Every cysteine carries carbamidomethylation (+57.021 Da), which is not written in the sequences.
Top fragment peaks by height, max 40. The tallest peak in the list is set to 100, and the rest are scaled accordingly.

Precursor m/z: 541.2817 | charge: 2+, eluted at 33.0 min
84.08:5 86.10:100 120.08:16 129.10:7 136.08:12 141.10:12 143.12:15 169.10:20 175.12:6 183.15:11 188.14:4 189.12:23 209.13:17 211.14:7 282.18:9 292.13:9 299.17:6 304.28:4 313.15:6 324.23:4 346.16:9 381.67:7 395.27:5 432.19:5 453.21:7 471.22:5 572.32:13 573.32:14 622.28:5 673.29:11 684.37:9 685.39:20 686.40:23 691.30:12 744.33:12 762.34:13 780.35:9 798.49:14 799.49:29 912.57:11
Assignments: 189.12: y(2), 292.13: b(2), 622.28: b(6), 780.35: b(8), 685.39: y(8)-H2O, 432.19: b(4)-H2O, 691.30: b(7)-H2O, 762.34: b(8)-H2O, 86.10: Imm-L/I, 136.08: Imm-Y
Sequence: YQSATASALVA
Est. probability: 90%
Alternative assignments: none close
Mods: none | Chemical formula: C47H76N12O17 | Calculated monoisotopic mass: 1080.5451 Da | Share of listed intensity explained: 39% | Cleavages seen: 4 of 10 | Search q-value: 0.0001 | Protein: Ribosomal protein RPS13 (TGGT1_270380, S7V498) | Taxon: Toxoplasma gondii | Residues whose order the peaks leave open: Y1-Q2, S3-A6, S7-A8, V10-A11

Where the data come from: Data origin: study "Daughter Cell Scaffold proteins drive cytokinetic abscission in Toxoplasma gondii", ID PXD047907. Origin (species): Toxoplasma gondii GT1. Recorded for this sample: material: tachyzoites. The digestion used trypsin. Which instrument? Q Exactive.